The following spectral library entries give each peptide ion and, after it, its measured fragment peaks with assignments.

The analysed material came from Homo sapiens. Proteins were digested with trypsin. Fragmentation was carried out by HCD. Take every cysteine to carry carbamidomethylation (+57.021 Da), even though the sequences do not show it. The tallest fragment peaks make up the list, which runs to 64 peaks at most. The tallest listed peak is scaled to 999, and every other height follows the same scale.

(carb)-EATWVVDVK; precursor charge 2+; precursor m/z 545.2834
84.045	220	imm. E-18
84.081	93	imm. K-17
86.097	999	?
87.056	40	?
88.040	53	imm. D
101.071	135	?
102.055	359	imm. E
104.053	47	?
115.087	84	?
120.081	186	?
129.102	320	y1-18
130.065	24	?
130.086	102	y1-17
136.076	191	?
143.081	79	?
145.061	306	a1
145.098	42	?
147.113	212	y1
155.127	43	?
157.097	68	?
159.091	176	imm. W
169.097	22	?
173.056	671	b1
173.093	46	?
175.119	91	?
185.127	160	?
187.087	22	?
187.108	60	?
199.071	38	?
199.181	88	?
201.124	99	?
228.136	34	?
228.171	54	y2-18
230.077	44	?
242.151	41	?
244.092	193	b2
246.181	283	y2
256.166	47	?
258.160	46	?
260.139	64	?
272.124	167	?
286.155	71	?
288.135	84	?
299.098	54	?
314.171	98	int. VVD
327.130	84	b3-18
341.161	44	?
345.140	52	b3
361.210	92	y3
385.205	23	?
424.196	41	?
435.193	27	?
458.237	49	int. ATWV
460.277	131	y4
461.272	22	?
463.219	45	?
513.207	49	b4-18
559.346	148	y5
591.276	23	?
673.378	55	?
704.370	85	?
705.362	22	?
722.369	39	?
745.419	52	y6
Probability: 99%

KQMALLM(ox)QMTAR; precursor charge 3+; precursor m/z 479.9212
114.648	19	?
129.104	42	?
136.692	26	?
140.147	22	?
158.093	25	y1-17
165.070	49	?
169.136	40	?
171.140	28	?
171.151	447	?
175.120	169	y1
180.104	68	?
197.166	31	?
199.146	139	?
227.183	28	?
240.136	37	b2-17
246.051	31	?
276.103	48	int. M(ox)Q
293.999	34	?
314.172	57	?
316.171	42	int. MAL
330.180	45	y3-17
331.145	47	int. QMA
335.208	260	?
345.174	141	y6-64(2+)
347.208	458	y3
359.658	88	?
377.177	57	y6(2+)
388.205	48	b3
453.583	45	?
458.590	50	precursor-64(3+)
459.243	176	b4
478.247	504	y4
531.333	146	?
535.577	41	?
555.303	39	b5-17
572.331	475	b5
588.299	153	y5-18
589.282	308	y5-17
606.310	845	y5
614.824	60	?
644.414	146	?
650.380	45	?
661.318	38	?
685.411	503	b6
689.342	149	?
753.338	78	y6
759.446	999	?
858.522	79	?
957.783	44	?
Probability: 99%

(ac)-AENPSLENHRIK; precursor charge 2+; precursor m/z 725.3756
101.072	150	?
102.055	424	imm. E
110.072	142	imm. H
114.055	311	b1
129.102	389	y1-18
130.086	182	y1-17
136.076	114	?
140.071	174	?
147.113	378	y1
159.077	64	?
168.066	103	?
173.129	159	int. SL-28
185.092	186	int. PS
201.124	69	int. SL
203.103	849	?
226.082	263	int. EN-18
226.156	114	?
231.098	668	?
243.097	458	b2
244.093	315	int. EN
244.166	482	?
300.120	114	?
310.179	142	?
312.121	140	?
315.203	125	?
357.141	293	b3
416.301	124	y3
538.304	192	y9-18(2+)
538.797	214	y9-17(2+)
541.298	156	?
547.310	999	y9(2+)
553.359	169	y4
577.803	153	?
595.817	202	y10-17(2+)
596.308	68	?
604.332	525	y10(2+)
628.328	197	?
652.327	156	b11(2+)
654.841	202	?
659.852	218	y11-18(2+)
660.343	161	y11-17(2+)
661.332	129	?
667.402	230	y5
669.353	66	?
676.350	116	?
693.856	487	?
707.410	120	?
708.358	166	?
716.374	298	precursor-18(2+)
716.866	761	precursor-17(2+)
735.870	65	?
796.443	342	y6
799.399	213	?
827.425	179	?
848.932	120	?
849.437	174	?
892.444	310	?
909.532	226	y7
927.967	219	?
971.486	598	?
996.557	276	y8
1076.588	135	y9-17
1093.613	891	y9
1102.572	241	?
Probability: 99%

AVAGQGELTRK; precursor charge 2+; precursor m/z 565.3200
101.071	180	imm. Q
102.055	66	imm. E
110.072	121	?
129.066	81	int. AG
129.102	372	y1-18
130.087	165	y1-17
136.076	100	?
143.118	888	a2
146.093	72	?
147.113	290	y1
155.081	55	?
159.077	57	int. GE-28
171.113	762	b2
186.088	71	int. GQ
187.071	138	int. GE
197.129	103	?
201.124	35	?
203.102	35	?
212.104	65	?
242.150	188	b3
256.165	120	?
257.124	115	int. AGQ
260.197	71	?
299.173	76	b4
316.199	60	?
353.186	63	?
382.215	90	?
404.261	112	y3
407.229	69	y7-18(2+)
407.727	166	y7-17(2+)
416.239	73	y7(2+)
427.232	123	b5
444.749	324	y8(2+)
471.256	83	?
471.755	98	y9-17(2+)
480.267	999	y9(2+)
517.347	155	y4
529.805	137	y10(2+)
533.258	30	?
534.792	75	?
544.297	79	?
556.310	72	precursor-18(2+)
556.798	195	?
557.289	169	?
559.292	31	?
575.314	71	?
585.334	88	?
646.385	100	y5
703.410	630	y6
758.312	68	?
760.391	70	?
776.320	34	?
813.431	69	?
814.439	76	y7-17
831.450	200	?
845.436	66	?
857.415	182	?
871.454	64	?
888.490	556	y8
902.463	48	?
942.499	97	y9-17
959.527	950	y9
970.501	33	?
1001.535	30	?
Probability: 99%